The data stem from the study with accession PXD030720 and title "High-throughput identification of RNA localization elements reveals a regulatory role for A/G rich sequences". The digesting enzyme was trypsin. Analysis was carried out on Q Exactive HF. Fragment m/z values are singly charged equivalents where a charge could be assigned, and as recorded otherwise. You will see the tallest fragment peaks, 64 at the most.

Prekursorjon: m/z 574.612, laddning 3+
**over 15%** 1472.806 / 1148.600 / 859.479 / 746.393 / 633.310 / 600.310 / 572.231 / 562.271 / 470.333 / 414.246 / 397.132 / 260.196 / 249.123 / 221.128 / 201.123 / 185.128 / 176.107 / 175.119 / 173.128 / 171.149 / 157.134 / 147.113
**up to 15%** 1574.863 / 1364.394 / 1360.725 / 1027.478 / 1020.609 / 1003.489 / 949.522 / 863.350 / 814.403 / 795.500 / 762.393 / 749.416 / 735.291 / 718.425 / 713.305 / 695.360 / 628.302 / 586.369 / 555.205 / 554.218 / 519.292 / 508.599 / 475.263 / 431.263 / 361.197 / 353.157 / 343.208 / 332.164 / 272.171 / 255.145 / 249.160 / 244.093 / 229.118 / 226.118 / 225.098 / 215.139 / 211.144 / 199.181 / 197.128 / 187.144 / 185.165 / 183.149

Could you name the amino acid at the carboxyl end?
The residue is arginine (R).

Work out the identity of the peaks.
175.12,y1
361.20,y2
554.22,b5-18
555.21,b5-17
562.27,y4
572.23,b5
633.31,y5
735.29,b6
746.39,y6
859.48,y7
863.35,b7

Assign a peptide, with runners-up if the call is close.
QANEEYQILANSWR
Match probability: 99%
Other possibilities: none in contention

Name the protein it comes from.
Dolichyl-diphosphooligosaccharide--protein glycosyltransferase subunit TUSC3 (Tusc3, Q8BTV1), residues 104 to 117.

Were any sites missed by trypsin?
There are none.

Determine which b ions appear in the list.
b5, b6 and b7.